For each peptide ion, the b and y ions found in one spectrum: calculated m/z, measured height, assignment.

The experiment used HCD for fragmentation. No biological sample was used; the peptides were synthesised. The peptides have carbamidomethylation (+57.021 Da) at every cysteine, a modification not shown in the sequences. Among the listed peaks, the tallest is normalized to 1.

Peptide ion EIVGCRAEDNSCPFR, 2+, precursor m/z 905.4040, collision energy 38
175.12 0.48 (y1+); 243.13 0.50 (b2+); 419.24 0.25 (y3+); 579.27 0.13 (y4+); 780.35 1.00 (y6+); 840.88 0.23 (y14++); 895.37 0.21 (y7+); 915.44 0.23 (b8+); 1024.42 0.23 (y8+); 1030.46 0.68 (b9+);
1095.45 0.29 (y9+); 1144.51 0.10 (b10+); 1391.57 0.15 (b12+)

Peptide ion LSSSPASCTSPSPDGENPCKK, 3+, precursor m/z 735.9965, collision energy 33
147.11 0.09 (y1+); 201.12 0.57 (b2+); 266.65 0.02 (y4++); 275.21 0.14 (y2+); 288.16 0.03 (b3+); 323.67 0.03 (y5++); 375.19 0.04 (b4+); 416.70 0.12 (y7++); 435.24 0.08 (y3+); 474.22 0.02 (y8++);
522.74 0.73 (y9++); 532.29 0.76 (y4+); 543.28 0.03 (b6+); 566.26 0.12 (y10++); 614.78 0.30 (y11++); 630.31 0.04 (b7+); 646.33 0.30 (y5+); 658.30 0.16 (y12++); 708.82 0.08 (y13++); 775.38 0.05 (y6+);
788.84 0.10 (y14++); 832.40 0.79 (y7+); 867.87 0.16 (y16++); 916.40 0.78 (y17++); 947.43 0.24 (y8+); 959.92 0.11 (y18++); 978.42 0.02 (b10+); 1003.43 0.11 (y19++); 1044.48 0.88 (y9+); 1046.95 0.10 (y20++);
1131.51 0.21 (y10+); 1228.56 1.00 (y11+); 1315.59 0.30 (y12+); 1416.64 0.16 (y13+); 1560.65 0.02 (b16+); 1576.67 0.06 (y14+); 1663.71 0.05 (y15+); 1734.74 0.02 (y16+)

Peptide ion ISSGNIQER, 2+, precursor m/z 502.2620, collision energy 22
175.12 0.05 (y1+); 201.12 0.58 (b2+); 288.16 0.02 (b3+); 304.16 0.10 (y2+); 330.18 0.01 (y5++); 345.18 0.02 (b4+); 402.20 0.29 (y7++); 432.22 0.28 (y3+); 445.72 0.20 (y8++); 459.22 0.05 (b5+);
545.30 0.12 (y4+); 572.30 0.05 (b6+); 659.35 0.08 (y5+); 700.36 0.02 (b7+); 716.37 0.18 (y6+); 803.40 1.00 (y7+); 829.41 0.02 (b8+); 890.43 0.62 (y8+)

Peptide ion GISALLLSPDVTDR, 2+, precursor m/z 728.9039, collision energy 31
171.11 0.07 (b2+); 175.12 0.15 (y1+); 258.14 0.08 (b3+); 329.18 0.23 (b4+); 391.19 0.04 (y3+); 442.27 0.30 (b5+); 490.26 0.19 (y4+); 555.35 0.17 (b6+); 605.29 0.04 (y5+); 668.43 0.03 (b7+);
702.34 0.53 (y6+); 755.47 0.02 (b8+); 789.37 0.99 (y7+); 902.46 1.00 (y8+); 1015.54 0.66 (y9+); 1128.63 0.19 (y10+); 1199.66 0.04 (y11+); 1286.70 0.05 (y12+)

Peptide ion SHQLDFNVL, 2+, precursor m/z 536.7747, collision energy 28
132.10 0.20 (y1+); 225.10 0.07 (b2+); 231.17 0.11 (y2+); 291.14 0.02 (b5++); 353.16 0.09 (b3+); 364.67 0.04 (b6++); 421.69 0.12 (b7++); 466.24 0.10 (b4+); 471.23 0.10 (b8++); 581.27 0.31 (b5+);
728.34 0.22 (b6+); 842.38 1.00 (b7+); 941.45 0.16 (b8+)

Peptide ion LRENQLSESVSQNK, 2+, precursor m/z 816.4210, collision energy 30
147.11 0.26 (y1+); 261.16 0.81 (y2+); 270.19 0.09 (b2+); 389.21 0.17 (y3+); 399.24 0.05 (b3+); 421.23 0.03 (b7++); 476.25 0.94 (y4+); 485.75 0.04 (b8++); 496.26 0.03 (y9++); 513.28 0.08 (b4+);
529.27 0.17 (b9++); 575.31 0.14 (y5+); 578.80 0.03 (b10++); 622.32 0.12 (b11++); 641.34 0.24 (b5+); 662.35 0.38 (y6+); 686.35 0.04 (b12++); 743.37 0.12 (b13++); 754.42 0.51 (b6+); 759.88 0.06 (y13++);
791.39 0.12 (y7+); 841.45 0.28 (b7+); 878.42 0.30 (y8+); 970.50 0.63 (b8+); 991.51 0.12 (y9+); 1057.53 0.43 (b9+); 1119.56 0.03 (y10+); 1156.60 1.00 (b10+); 1233.61 0.05 (y11+); 1243.63 0.50 (b11+);
1362.65 0.06 (y12+); 1371.69 0.59 (b12+); 1485.73 0.24 (b13+)